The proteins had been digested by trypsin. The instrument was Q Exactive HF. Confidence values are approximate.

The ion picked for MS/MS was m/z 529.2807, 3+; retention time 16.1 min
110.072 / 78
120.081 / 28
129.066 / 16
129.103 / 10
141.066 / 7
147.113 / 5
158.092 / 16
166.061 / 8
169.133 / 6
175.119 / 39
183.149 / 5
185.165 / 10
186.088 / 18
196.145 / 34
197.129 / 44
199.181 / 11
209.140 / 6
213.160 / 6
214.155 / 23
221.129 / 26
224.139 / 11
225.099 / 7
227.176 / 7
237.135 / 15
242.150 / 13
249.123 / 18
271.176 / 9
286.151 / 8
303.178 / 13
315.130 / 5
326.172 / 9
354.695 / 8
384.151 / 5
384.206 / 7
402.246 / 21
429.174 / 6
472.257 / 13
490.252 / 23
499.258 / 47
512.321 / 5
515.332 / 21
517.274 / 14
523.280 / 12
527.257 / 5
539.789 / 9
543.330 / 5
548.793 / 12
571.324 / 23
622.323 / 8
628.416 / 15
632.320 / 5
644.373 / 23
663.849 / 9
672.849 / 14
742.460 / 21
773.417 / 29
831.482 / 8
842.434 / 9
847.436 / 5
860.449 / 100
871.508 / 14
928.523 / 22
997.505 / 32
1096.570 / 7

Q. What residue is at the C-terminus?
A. Arginine (R)

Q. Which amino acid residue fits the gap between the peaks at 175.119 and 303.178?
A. It works out to 128.059, which fits glutamine (Q) (residue mass 128.059).

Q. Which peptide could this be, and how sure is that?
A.
1) QITFVHSEELVQR (99%)

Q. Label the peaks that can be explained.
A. 860.449 y(7), 110.072 H immonium, 499.258 y(8)^2+, 175.119 y(1), 997.505 y(8), 773.417 y(6), 120.081 F immonium, 221.129 int TF-CO, 571.324 b(5)-H2O, 490.252 y(8)-H2O^2+, 644.373 y(5), 214.155 a(2), 402.246 y(3), 515.332 y(4), 249.123 int TF, 158.092 y(1)-NH3, 237.135 int VH, 672.849 y(11)^2+, 472.257 b(4)-H2O, 242.150 b(2), 303.178 y(2), 523.280 parent-H2O^3+, 548.793 y(9)^2+, 224.139 b(2)-H2O, 185.165 int LV-CO, 326.172 b(3)-NH3, 663.849 y(11)-H2O^2+, 539.789 y(9)-H2O^2+, 842.434 y(7)-H2O, 354.695 b(6)-H2O^2+, 286.151 y(2)-NH3, 622.323 y(10)^2+, 225.099 int HS, 384.206 int FVH, 1096.570 y(9), 213.160 int LV, 209.140 int VH-CO, 527.257 b(9)-H2O^2+

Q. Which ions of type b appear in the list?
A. b2.

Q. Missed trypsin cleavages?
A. None present.